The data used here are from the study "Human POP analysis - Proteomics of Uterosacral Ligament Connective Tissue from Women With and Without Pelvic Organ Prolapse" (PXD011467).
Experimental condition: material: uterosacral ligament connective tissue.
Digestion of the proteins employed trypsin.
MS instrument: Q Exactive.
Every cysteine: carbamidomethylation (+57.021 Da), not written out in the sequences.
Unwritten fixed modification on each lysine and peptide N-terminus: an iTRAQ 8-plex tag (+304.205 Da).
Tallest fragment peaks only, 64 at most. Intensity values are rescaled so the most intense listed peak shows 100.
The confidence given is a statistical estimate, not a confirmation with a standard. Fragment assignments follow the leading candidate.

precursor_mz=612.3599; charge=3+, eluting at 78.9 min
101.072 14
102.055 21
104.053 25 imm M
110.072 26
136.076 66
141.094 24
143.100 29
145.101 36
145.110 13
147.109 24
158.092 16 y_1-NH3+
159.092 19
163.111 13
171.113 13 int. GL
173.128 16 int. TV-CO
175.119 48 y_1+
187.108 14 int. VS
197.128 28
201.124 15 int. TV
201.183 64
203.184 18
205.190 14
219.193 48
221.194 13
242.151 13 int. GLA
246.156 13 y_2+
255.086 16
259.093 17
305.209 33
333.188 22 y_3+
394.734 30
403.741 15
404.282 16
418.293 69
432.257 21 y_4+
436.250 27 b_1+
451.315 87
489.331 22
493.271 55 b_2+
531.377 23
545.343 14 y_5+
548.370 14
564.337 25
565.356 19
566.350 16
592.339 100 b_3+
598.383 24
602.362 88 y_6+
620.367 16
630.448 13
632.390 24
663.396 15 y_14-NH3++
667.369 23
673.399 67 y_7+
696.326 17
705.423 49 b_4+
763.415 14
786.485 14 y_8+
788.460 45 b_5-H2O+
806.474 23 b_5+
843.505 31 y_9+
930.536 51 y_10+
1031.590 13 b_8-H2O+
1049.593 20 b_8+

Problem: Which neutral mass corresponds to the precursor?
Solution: Result 1834.058 Da; calc: (m/z − 1.00728) × 3.

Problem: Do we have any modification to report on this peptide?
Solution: None to report.

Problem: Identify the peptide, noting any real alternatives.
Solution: MGVITVSGLAGLVSAR - secure

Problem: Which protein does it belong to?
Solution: MICOS complex subunit MIC27 (APOOL, Q6UXV4), residues 115 to 130.

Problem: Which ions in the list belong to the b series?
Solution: b1, b2, b3, b4, b5 and b8.